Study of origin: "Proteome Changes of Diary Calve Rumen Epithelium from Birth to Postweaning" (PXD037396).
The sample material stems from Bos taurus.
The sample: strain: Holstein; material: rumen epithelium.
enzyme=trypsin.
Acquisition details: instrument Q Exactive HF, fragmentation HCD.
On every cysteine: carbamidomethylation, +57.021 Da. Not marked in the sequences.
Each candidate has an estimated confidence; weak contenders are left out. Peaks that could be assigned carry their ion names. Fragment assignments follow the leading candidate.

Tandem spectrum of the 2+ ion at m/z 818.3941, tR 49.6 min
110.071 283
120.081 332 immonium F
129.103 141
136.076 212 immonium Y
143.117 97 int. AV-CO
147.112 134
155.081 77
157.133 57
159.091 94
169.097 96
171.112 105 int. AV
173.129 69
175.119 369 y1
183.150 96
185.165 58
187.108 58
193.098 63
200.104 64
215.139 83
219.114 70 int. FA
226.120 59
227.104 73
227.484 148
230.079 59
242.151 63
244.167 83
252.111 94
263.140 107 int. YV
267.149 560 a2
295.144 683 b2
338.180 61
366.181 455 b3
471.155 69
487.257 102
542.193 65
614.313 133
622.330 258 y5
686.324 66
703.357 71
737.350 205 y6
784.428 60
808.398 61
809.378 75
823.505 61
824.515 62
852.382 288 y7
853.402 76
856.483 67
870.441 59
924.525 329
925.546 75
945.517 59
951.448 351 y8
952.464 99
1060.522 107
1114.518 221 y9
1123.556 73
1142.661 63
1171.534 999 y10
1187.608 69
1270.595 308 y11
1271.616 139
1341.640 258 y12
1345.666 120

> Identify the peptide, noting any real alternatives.
FFAVGYVDDTQFAR [99%]

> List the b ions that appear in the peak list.
b2 and b3.